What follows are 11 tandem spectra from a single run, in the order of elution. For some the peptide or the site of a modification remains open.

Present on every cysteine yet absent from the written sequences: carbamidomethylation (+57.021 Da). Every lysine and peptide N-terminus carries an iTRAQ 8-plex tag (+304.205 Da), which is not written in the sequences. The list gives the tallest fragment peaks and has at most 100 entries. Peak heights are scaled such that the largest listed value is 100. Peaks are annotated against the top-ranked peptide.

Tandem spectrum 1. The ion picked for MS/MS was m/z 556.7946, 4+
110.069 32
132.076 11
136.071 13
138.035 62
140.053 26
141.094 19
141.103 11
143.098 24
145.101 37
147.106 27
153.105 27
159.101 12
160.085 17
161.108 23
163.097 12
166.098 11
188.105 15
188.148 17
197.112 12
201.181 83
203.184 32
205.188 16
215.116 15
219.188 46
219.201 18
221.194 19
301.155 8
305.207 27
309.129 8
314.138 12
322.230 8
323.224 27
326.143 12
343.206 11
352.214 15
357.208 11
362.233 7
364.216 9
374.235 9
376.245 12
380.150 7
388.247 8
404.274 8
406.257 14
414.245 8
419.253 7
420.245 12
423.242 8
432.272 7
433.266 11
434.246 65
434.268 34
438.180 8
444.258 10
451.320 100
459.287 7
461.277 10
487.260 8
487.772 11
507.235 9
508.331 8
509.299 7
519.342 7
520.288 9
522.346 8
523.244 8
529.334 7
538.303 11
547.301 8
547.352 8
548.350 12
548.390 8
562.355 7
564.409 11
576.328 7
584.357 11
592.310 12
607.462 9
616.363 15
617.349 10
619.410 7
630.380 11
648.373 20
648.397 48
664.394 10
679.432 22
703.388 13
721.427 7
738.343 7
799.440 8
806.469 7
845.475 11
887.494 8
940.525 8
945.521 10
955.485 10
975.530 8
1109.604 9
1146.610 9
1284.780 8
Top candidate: no confident match

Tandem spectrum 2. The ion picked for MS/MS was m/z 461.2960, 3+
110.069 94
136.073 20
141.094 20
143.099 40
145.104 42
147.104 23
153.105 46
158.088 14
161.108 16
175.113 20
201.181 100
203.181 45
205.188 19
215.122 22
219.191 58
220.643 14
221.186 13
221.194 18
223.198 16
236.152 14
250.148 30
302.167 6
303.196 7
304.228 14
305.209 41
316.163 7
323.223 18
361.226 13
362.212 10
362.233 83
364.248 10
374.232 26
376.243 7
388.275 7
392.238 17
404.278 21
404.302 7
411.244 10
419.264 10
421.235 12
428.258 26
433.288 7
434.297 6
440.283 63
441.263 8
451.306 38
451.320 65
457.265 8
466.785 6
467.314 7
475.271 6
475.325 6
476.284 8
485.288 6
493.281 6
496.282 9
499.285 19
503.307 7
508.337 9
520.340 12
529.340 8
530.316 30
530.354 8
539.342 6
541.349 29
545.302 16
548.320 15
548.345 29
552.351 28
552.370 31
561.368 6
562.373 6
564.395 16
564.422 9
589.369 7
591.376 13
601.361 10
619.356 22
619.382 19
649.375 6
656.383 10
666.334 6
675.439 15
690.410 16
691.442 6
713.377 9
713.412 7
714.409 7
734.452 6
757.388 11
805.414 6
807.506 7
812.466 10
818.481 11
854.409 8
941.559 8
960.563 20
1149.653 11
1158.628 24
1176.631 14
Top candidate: unknown

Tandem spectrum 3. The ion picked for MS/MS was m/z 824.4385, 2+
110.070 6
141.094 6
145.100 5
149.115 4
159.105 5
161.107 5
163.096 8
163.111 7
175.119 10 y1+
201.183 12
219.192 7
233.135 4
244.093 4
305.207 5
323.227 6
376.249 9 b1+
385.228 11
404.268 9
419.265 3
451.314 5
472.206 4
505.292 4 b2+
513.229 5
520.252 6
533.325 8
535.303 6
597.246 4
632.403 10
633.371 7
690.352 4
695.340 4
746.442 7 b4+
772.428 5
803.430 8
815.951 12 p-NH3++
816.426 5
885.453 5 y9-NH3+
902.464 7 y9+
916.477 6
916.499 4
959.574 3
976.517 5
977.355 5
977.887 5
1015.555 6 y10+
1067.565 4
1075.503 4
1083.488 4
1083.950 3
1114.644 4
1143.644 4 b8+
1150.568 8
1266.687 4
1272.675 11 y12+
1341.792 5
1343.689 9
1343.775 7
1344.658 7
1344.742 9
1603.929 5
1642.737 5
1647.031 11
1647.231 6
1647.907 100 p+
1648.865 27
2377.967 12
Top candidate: AEQLVNPSSGVSR
Probability: 70%
Could also be: something unlisted (30%)

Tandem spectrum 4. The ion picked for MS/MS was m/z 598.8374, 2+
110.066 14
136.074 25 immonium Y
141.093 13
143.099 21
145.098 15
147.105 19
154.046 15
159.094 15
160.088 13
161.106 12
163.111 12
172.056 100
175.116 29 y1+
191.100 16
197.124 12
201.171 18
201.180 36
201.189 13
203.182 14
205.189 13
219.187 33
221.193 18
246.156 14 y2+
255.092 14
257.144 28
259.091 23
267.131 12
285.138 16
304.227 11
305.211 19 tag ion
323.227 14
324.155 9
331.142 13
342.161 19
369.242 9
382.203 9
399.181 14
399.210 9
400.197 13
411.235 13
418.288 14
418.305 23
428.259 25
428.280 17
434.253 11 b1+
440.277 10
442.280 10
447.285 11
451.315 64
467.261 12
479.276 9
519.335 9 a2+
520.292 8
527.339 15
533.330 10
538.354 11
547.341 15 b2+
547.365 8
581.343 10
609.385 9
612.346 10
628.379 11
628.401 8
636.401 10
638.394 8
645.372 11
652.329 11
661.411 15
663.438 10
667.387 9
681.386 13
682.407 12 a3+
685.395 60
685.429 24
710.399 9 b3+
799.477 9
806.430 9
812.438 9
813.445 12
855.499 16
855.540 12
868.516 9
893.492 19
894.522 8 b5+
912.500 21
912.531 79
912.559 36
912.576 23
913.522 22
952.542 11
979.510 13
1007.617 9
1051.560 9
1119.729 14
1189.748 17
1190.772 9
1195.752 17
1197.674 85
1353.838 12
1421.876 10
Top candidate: ELYALGAR
Probability: 35%
Could also be: EIYALGAR (35%); something unlisted (30%)
The sequence fits with Ile and with Leu.

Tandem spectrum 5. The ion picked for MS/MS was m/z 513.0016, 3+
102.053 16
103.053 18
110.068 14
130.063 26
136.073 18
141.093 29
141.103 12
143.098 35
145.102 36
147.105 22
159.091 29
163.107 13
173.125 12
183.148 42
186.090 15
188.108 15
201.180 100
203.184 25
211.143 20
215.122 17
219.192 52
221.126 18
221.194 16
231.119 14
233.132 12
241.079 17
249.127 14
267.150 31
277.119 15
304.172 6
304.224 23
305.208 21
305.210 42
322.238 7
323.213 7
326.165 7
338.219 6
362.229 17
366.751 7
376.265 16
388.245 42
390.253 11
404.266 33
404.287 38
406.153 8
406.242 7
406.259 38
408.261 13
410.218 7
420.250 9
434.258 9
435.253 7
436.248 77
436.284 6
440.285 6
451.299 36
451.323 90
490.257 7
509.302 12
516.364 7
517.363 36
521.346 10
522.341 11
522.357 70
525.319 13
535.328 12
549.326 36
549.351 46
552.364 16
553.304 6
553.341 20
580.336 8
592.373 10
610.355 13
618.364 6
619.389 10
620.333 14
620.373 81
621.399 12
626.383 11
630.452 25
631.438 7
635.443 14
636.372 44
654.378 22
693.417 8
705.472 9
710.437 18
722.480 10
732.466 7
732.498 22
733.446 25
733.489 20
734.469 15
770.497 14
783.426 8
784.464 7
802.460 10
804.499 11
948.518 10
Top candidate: unassigned

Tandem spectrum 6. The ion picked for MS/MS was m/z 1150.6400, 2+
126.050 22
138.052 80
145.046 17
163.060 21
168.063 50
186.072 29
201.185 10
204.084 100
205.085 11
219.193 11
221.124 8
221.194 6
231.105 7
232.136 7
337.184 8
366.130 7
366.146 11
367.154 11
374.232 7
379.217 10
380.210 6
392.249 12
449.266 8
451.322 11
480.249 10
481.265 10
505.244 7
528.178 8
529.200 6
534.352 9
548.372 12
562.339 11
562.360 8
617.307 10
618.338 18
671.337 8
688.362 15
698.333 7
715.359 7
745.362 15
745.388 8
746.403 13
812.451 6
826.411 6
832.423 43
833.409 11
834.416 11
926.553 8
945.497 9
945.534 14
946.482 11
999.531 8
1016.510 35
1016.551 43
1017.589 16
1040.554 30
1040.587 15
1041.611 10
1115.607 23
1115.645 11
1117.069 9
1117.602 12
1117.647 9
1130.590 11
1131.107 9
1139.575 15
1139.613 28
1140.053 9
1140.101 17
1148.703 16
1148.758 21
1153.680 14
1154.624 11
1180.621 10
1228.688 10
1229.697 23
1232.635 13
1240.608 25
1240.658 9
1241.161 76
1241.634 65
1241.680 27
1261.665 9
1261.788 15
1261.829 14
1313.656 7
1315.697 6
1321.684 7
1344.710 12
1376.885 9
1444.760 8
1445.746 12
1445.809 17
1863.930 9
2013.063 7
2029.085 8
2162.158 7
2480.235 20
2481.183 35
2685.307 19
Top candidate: unidentified

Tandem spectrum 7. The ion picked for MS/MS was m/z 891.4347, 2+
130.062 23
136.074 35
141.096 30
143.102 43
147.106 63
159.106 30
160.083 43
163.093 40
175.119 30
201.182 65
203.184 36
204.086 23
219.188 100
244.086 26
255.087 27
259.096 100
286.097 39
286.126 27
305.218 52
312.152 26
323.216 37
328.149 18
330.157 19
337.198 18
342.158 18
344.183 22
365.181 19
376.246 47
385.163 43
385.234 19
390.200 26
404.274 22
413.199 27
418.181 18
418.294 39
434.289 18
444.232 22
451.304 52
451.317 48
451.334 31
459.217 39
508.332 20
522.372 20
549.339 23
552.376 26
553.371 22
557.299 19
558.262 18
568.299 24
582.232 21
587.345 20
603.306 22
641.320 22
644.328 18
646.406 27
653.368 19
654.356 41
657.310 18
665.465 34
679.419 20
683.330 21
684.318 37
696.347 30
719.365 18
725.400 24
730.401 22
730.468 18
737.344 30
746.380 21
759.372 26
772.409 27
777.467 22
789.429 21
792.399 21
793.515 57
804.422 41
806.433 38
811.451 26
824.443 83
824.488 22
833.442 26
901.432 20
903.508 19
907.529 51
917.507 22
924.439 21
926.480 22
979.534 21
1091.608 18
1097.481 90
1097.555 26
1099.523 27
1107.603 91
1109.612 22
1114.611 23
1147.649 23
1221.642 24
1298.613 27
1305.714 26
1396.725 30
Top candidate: unidentified

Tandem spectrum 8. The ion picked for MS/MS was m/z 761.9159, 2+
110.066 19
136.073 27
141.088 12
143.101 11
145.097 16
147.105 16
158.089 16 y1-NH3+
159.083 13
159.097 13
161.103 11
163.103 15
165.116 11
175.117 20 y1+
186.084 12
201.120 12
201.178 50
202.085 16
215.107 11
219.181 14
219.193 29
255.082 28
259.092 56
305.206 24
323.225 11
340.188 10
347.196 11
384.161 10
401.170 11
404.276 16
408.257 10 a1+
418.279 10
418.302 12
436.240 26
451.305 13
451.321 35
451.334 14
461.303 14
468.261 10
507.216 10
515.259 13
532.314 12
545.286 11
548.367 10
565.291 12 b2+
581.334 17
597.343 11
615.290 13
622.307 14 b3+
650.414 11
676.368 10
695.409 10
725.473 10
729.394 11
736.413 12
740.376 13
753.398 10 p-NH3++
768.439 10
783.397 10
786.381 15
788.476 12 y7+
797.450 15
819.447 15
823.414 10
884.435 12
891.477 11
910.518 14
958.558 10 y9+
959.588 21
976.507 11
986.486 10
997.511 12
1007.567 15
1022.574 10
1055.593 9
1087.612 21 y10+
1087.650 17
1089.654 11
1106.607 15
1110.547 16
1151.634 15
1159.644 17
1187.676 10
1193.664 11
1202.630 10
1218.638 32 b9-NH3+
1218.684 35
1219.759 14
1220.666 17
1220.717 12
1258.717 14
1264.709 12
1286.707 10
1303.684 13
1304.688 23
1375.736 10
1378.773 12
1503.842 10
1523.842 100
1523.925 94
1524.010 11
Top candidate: MEGLSSLVNLR
Probability: 55%
Could also be: something unlisted (45%)

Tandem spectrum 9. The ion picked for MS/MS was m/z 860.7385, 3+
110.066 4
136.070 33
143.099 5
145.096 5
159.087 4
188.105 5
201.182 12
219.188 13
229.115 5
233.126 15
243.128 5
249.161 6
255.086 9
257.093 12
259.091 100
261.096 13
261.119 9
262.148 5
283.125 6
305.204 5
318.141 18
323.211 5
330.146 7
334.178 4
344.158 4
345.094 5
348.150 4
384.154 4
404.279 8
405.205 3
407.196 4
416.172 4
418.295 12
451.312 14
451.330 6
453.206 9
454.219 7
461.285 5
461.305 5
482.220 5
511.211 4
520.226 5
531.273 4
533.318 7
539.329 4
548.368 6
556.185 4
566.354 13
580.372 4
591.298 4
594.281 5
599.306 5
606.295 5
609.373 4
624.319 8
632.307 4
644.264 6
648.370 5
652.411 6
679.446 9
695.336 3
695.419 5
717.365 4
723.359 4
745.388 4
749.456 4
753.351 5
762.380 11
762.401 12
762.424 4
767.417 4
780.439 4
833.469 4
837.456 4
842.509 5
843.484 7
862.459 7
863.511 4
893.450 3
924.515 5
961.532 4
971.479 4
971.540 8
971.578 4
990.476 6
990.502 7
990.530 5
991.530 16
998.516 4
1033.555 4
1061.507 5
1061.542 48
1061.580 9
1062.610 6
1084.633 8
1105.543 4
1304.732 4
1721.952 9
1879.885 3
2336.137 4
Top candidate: no confident match

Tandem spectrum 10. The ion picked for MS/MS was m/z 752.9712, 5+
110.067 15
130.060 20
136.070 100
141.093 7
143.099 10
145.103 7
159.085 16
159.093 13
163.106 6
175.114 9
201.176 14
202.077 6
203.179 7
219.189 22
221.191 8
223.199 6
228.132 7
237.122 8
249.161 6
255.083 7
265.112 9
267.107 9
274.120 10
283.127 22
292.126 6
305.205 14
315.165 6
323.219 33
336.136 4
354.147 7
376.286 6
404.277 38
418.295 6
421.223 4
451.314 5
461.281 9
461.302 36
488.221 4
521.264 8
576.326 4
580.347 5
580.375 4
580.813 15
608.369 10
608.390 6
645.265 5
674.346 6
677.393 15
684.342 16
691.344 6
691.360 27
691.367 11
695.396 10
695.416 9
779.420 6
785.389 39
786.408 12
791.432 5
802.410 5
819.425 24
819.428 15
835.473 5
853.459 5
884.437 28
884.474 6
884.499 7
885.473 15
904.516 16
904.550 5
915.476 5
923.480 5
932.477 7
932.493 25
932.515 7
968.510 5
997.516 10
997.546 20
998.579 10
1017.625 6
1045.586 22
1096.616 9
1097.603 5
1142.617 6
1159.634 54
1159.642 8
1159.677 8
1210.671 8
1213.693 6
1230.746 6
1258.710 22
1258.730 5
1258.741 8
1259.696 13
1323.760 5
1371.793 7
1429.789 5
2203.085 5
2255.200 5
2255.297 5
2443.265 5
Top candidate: unidentified

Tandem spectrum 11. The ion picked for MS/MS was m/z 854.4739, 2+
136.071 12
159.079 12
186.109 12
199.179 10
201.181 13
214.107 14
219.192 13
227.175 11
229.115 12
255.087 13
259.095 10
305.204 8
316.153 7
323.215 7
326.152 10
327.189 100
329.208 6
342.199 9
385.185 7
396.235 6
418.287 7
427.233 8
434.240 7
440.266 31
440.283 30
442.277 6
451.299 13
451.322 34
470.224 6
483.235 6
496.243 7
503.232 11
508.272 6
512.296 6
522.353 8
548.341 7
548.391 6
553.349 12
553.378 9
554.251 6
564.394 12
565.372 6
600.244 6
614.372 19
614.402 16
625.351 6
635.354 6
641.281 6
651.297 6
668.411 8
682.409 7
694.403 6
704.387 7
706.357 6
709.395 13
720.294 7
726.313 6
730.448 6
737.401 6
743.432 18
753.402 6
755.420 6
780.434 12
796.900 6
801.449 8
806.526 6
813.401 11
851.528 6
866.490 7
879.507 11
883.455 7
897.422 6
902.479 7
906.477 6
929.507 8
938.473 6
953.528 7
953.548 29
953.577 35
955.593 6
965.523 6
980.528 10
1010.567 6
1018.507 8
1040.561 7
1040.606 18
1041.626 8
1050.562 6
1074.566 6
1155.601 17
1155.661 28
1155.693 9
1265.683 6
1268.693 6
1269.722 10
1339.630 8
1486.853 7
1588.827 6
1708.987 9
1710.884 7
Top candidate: unknown

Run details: The specimen is from Arachis hypogaea. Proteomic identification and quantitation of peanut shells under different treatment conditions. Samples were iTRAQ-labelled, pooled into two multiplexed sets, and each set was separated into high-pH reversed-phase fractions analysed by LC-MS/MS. Sample conditions: run type: fraction series; material: shell; extract: high-pH reversed-phase peptide fraction; itraq channels: mixed treatment conditions. The proteins were cleaved with trypsin. The data come from TripleTOF 5600.